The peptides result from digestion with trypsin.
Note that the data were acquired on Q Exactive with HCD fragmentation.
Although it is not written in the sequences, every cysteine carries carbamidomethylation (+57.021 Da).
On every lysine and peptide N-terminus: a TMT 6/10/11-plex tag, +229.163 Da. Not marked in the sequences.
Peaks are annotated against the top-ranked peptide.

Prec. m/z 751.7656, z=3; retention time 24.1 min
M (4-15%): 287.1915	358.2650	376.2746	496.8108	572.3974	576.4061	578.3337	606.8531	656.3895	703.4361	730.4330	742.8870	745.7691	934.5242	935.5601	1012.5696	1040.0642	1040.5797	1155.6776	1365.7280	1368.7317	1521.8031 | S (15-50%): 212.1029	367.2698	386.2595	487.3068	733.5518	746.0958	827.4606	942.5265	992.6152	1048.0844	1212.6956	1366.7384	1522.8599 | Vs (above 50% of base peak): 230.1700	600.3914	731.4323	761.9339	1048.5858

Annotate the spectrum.
212.10 = int PN, 230.17 = tag ion, 287.19 = b1, 358.27 = a2, 367.27 = y2++, 376.27 = y1, 386.26 = b2, 487.31 = b3, 496.81 = y5++, 572.40 = a4, 600.39 = b4, 606.85 = y7++, 656.39 = y8++, 703.44 = a5, 731.43 = b5, 745.77 = parent-H2O+++, 746.10 = parent-NH3+++, 761.93 = y10++, 827.46 = y11++, 934.52 = y13++, 942.53 = b7, 992.62 = y5, 1155.68 = y6, 1212.70 = y7, 1522.86 = y10

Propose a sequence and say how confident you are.
#1 GVTLMPNVGYGSDKK (prob. 99%)